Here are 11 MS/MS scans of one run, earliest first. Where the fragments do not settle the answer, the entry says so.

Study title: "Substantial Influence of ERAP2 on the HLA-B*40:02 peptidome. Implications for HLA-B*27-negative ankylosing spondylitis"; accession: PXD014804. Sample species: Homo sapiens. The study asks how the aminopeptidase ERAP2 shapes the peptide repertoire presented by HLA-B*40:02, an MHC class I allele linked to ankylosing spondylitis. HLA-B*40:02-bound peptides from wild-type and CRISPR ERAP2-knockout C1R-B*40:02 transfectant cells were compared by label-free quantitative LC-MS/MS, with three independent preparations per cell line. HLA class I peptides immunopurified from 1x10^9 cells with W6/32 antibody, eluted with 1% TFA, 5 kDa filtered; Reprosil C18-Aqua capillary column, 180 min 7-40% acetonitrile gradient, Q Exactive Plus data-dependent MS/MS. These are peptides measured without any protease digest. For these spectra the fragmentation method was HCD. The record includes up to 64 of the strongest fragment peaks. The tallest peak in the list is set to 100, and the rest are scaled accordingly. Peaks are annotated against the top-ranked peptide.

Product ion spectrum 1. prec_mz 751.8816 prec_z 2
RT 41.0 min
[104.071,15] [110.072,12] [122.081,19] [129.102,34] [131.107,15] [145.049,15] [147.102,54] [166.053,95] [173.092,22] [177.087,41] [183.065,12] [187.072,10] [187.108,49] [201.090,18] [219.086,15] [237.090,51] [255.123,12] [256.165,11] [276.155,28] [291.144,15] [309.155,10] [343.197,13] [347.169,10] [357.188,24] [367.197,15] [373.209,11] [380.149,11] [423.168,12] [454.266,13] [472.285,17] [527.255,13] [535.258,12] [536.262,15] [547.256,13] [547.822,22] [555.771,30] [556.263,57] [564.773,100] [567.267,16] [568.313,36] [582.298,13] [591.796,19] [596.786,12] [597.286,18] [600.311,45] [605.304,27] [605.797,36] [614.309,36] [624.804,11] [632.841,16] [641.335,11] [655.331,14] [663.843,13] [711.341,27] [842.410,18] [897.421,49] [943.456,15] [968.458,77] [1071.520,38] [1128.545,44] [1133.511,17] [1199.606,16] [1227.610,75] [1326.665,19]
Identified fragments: no ion series assigned
Likeliest peptide: unassigned

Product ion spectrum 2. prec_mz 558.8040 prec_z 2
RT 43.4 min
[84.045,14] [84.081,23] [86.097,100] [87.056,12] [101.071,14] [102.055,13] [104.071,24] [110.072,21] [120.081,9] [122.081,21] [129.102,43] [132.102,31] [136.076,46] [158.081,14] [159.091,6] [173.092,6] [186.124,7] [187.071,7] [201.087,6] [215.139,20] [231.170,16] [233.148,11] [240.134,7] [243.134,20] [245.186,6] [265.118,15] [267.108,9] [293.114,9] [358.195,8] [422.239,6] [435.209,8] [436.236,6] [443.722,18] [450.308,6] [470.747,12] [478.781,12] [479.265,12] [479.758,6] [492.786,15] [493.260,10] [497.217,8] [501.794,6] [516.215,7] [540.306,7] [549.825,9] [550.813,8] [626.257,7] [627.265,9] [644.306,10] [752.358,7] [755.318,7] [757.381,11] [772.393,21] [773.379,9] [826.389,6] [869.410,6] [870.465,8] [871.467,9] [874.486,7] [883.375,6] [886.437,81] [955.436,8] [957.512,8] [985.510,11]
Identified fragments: 132.102 = y1 +L, 231.170 = y2 +V, 243.134 = b2 +LE, 772.393 = b7, 886.437 = b8 +N, 443.722 = b8^2+, 985.510 = b9 +V, 493.260 = b9^2+, 869.410 = b8-NH3, 435.209 = b8-NH3^2+, 215.139 = a2, 957.512 = a9, 84.045 = immonium E-H2O, 86.097 = immonium L/I, 87.056 = immonium N, 102.055 = immonium E
Likeliest peptide: LENRSTANVL (75%)

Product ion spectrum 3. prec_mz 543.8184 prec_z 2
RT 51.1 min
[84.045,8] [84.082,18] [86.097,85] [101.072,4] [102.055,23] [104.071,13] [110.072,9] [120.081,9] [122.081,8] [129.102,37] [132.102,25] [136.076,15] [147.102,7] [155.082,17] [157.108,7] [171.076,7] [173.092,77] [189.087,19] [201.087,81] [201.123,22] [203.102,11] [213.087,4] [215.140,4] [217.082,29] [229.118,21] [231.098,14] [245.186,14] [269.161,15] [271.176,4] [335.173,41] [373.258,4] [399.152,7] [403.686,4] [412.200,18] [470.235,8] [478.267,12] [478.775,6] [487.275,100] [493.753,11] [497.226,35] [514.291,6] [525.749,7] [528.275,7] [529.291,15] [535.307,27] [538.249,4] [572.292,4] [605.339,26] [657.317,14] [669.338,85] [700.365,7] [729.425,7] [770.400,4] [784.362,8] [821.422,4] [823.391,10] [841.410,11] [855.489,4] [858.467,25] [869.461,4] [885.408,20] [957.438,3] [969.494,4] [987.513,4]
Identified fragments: no ion series assigned
Likeliest peptide: not identified
Seems to contain ions of: VEEENIRVV, 2+, precursor 543.79. Ions: 229.118 = b2, 373.258 = y3, 729.425 = y6, 858.467 = y7, 969.494 = b8, 987.513 = y8

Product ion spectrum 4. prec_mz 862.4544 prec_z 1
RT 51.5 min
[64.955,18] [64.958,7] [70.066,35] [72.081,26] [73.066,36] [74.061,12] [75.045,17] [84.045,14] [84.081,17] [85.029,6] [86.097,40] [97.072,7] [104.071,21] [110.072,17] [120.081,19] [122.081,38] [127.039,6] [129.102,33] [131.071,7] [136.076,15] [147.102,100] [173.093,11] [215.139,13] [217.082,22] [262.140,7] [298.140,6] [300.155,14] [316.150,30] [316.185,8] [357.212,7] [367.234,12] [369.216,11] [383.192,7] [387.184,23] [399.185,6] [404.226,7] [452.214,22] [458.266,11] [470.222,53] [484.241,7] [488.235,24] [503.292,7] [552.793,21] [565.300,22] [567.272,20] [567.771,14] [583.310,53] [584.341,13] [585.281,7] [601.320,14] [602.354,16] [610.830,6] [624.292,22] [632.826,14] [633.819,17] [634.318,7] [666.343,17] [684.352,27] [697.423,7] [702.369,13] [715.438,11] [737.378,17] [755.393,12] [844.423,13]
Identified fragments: 262.140 = y3 +TAA, 217.082 = b2 +SE, 316.150 = b3 +V, 387.184 = b4 +A, 488.235 = b5 +T, 601.320 = b6 +L, 702.369 = b7 +T, 357.212 = y4-H2O, 458.266 = y5-H2O, 470.222 = b5-H2O, 583.310 = b6-H2O, 684.352 = b7-H2O, 755.393 = b8-H2O, 300.155 = internal-EVA, 316.185 = internal-TLT, 72.081 = immonium V, 74.061 = immonium T, 84.045 = immonium E-H2O, 86.097 = immonium L/I
Likeliest peptide: SEVATLTAA (98%)
Precursor error: +3.2 ppm | Cleavages seen: 6 of 8 | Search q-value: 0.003 | Taxon: Homo sapiens

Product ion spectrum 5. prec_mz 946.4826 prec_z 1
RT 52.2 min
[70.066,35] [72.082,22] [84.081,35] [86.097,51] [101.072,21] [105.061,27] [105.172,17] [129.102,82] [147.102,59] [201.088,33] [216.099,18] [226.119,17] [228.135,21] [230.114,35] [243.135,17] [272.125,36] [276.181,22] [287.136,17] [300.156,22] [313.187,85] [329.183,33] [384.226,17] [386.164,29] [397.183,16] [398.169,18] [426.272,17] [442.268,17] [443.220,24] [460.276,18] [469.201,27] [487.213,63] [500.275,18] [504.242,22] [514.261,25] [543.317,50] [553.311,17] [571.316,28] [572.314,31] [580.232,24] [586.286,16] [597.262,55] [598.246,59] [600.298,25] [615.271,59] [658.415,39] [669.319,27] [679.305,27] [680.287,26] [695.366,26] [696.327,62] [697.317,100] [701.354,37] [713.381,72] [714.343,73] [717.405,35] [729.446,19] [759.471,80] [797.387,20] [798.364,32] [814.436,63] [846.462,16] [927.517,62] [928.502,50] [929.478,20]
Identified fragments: 460.276 = y4, 201.088 = b2 +AE, 272.125 = b3 +A, 386.164 = b4 +N, 487.213 = b5 +T, 615.271 = b6 +Q, 714.343 = b7 +V, 442.268 = y4-H2O, 543.317 = y5-H2O, 469.201 = b5-H2O, 597.262 = b6-H2O, 598.246 = b6-NH3, 696.327 = b7-H2O, 697.317 = b7-NH3, 797.387 = b8-H2O, 798.364 = b8-NH3, 287.136 = internal-ANT, 329.183 = internal-TQV, 72.082 = immonium V, 86.097 = immonium L/I, 101.072 = immonium Q
Likeliest peptide: AEANTQVTL (95%)
Precursor error: -1.5 ppm | Cleavages seen: 6 of 8 | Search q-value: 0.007 | Taxon: Homo sapiens

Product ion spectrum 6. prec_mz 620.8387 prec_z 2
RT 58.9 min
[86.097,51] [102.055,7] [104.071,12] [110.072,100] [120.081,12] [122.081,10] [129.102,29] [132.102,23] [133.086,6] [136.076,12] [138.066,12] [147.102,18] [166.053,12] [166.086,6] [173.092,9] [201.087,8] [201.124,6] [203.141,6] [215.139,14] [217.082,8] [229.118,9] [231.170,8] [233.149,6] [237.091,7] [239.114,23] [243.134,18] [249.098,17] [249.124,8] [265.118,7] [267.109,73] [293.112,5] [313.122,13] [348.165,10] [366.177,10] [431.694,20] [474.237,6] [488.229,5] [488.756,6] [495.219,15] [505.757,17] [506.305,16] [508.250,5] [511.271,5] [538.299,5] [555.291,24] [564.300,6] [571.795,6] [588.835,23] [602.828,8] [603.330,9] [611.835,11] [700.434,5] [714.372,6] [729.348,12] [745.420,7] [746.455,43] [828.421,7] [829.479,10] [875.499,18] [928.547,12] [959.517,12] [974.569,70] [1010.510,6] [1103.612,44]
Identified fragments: 132.102 = y1 +L, 231.170 = y2 +V, 746.455 = y6, 875.499 = y7 +E, 974.569 = y8 +V, 1103.612 = y9 +E, 267.109 = b2 +HE, 366.177 = b3 +V, 495.219 = b4 +E, 1010.510 = b8, 505.757 = b8^2+, 555.291 = b9^2+ +V, 249.098 = b2-H2O, 348.165 = b3-H2O, 239.114 = a2, 611.835 = p-H2O^2+, 201.124 = internal-EV-CO, 229.118 = internal-EV, 86.097 = immonium L/I, 102.055 = immonium E, 110.072 = immonium H, 136.076 = immonium Y
Likeliest peptide: HEVEPRYVVL (95%)
Precursor error: +1.3 ppm | Cleavages seen: 6 of 9 | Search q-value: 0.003 | Taxon: Homo sapiens

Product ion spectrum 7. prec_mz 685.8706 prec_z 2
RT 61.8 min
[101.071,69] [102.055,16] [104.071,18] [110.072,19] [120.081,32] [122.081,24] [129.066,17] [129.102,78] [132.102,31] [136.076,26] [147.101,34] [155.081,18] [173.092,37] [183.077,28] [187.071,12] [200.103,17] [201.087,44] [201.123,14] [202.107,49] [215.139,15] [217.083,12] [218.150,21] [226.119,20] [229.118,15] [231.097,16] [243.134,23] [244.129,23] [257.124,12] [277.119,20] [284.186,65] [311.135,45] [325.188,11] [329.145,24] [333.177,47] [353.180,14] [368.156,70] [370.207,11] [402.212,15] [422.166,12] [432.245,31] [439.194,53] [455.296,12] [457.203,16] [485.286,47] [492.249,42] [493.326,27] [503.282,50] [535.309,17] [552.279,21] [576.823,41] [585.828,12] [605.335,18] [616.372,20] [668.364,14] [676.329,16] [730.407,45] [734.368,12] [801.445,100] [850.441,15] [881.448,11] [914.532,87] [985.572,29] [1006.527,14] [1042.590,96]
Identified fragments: 218.150 = y2 +KA, 333.177 = y3 +D, 432.245 = y4 +V, 503.282 = y5 +A, 616.372 = y6 +I, 730.407 = y7 +N, 801.445 = y8 +A, 914.532 = y9 +L, 985.572 = y10 +A, 1042.590 = y11 +G, 585.828 = y12^2+ +Q, 201.087 = b2 +EA, 329.145 = b3 +Q, 457.203 = b5 +GA, 201.123 = y2-NH3, 576.823 = y12-H2O^2+, 183.077 = b2-H2O, 311.135 = b3-H2O, 368.156 = b4-H2O, 439.194 = b5-H2O, 552.279 = b6-H2O, 850.441 = b9-H2O, 102.055 = a1, 173.092 = a2, 129.066 = internal-GA, 200.103 = internal-AQ, 244.129 = internal-DK, 257.124 = internal-AQG, 370.207 = internal-QGAL, 101.071 = immonium Q
Likeliest peptide: EAQGALANIAVDKA (99%)
Precursor error: +4.7 ppm | Cleavages seen: 11 of 13 | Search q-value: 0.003 | Taxon: Homo sapiens

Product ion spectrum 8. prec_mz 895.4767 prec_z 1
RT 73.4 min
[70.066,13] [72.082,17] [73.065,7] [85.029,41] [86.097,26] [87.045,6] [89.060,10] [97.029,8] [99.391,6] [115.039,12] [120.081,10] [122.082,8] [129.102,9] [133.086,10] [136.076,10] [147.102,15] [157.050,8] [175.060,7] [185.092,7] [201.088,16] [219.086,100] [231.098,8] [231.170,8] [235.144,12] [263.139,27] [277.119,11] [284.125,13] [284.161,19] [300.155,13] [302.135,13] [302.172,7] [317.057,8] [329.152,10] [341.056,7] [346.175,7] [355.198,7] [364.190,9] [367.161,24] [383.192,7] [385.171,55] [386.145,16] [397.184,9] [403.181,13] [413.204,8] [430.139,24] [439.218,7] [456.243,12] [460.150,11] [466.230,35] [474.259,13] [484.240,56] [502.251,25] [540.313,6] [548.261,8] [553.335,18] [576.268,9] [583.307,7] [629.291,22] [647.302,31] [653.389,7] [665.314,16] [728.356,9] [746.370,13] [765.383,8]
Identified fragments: 231.170 = y2 +VI, 201.088 = b2 +AE, 302.135 = b3 +T, 403.181 = b4 +T, 502.251 = b5 +V, 665.314 = b6 +Y, 385.171 = b4-H2O, 484.240 = b5-H2O, 647.302 = b6-H2O, 746.370 = b7-H2O, 474.259 = a5, 284.161 = internal-TTV-H2O, 302.172 = internal-TTV, 346.175 = internal-TVY-H2O, 364.190 = internal-TVY, 72.082 = immonium V, 86.097 = immonium L/I, 136.076 = immonium Y
Likeliest peptide: AETTVYVI (95%)
Precursor error: -0.5 ppm | Cleavages seen: 5 of 7 | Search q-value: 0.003 | Taxon: Homo sapiens

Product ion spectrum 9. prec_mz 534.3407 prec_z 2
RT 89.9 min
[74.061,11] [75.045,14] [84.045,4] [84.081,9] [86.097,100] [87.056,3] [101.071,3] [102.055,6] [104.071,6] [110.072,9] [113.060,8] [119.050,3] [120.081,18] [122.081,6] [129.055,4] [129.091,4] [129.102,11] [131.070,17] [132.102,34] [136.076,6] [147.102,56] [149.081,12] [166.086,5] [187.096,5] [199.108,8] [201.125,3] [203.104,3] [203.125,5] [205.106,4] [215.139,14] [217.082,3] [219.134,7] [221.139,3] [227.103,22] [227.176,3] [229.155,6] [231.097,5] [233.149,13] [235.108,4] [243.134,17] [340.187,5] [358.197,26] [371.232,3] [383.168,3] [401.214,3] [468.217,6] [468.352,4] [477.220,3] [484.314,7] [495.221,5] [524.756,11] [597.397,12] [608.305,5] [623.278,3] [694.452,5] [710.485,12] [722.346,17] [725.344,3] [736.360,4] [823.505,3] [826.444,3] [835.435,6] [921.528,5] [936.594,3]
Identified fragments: 132.102 = y1 +I, 358.197 = y3 +PE, 243.134 = b2 +LE, 371.232 = b3 +K, 484.314 = b4 +I, 597.397 = b5 +I, 710.485 = b6 +I, 340.187 = y3-H2O, 215.139 = a2, 468.352 = internal-KIII, 84.045 = immonium E-H2O, 84.081 = immonium K-NH3, 86.097 = immonium L/I, 102.055 = immonium E
Likeliest peptide: LEKIIIPEI (90%)
Precursor error: +2.9 ppm | Cleavages seen: 6 of 8 | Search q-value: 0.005 | Taxon: Homo sapiens
Apparently also in the isolation window: HEDLLNITL, 2+, precursor 534.29. Ions: 233.149 = y2, 495.221 = b4, 608.305 = b5, 722.346 = b6, 835.435 = b7

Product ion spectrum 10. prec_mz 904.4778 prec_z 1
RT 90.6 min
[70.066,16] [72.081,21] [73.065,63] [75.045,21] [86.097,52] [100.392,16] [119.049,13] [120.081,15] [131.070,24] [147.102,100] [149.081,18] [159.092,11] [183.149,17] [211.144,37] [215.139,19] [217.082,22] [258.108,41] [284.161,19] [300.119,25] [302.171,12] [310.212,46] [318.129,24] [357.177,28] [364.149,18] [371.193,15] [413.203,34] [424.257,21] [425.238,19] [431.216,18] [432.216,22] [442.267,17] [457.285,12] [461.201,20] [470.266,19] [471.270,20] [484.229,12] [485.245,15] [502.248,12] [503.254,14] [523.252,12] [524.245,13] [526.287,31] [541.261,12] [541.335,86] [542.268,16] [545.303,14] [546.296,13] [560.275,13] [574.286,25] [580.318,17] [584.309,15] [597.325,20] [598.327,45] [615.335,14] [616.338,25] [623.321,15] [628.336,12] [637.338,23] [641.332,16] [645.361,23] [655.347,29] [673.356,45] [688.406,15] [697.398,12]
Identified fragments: 541.335 = y5, 688.406 = y6 +F, 217.082 = b2 +SE, 364.149 = b3 +F, 461.201 = b4 +P, 574.286 = b5 +L, 673.356 = b6 +V, 655.347 = b6-H2O, 546.296 = a5, 645.361 = a6, 310.212 = internal-PLV, 424.257 = internal-PLVN, 70.066 = immonium P, 72.081 = immonium V, 86.097 = immonium L/I, 120.081 = immonium F
Likeliest peptide: SEFPLVNV (90%)
Precursor error: +0.4 ppm | Cleavages seen: 5 of 7 | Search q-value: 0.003 | Taxon: Homo sapiens

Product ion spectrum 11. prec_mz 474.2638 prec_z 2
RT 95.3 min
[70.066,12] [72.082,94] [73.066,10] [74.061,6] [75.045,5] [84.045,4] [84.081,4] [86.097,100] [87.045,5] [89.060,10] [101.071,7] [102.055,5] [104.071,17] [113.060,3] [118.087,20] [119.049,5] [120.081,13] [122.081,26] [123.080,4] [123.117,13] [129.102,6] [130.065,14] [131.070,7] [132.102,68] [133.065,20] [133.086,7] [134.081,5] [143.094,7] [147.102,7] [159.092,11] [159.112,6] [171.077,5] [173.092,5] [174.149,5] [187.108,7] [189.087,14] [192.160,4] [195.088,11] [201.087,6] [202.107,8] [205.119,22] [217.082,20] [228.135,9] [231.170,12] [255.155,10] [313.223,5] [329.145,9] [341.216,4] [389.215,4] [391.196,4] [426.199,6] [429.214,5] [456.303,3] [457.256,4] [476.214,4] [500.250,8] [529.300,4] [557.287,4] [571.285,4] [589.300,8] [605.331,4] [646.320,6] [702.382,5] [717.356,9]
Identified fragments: 132.102 = y1 +L, 231.170 = y2 +V, 201.087 = b2 +AE, 329.145 = b3 +Q, 476.214 = b4 +F, 589.300 = b5 +L, 646.320 = b6 +G, 717.356 = b7 +A, 341.216 = y4-H2O, 571.285 = b5-H2O, 173.092 = a2, 228.135 = internal-GAV, 72.082 = immonium V, 84.045 = immonium E-H2O, 86.097 = immonium L/I, 101.071 = immonium Q, 102.055 = immonium E, 120.081 = immonium F
Likeliest peptide: AEQFLGAVL (98%)
Precursor error: +0.7 ppm | Cleavages seen: 7 of 8 | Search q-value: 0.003 | Taxon: Homo sapiens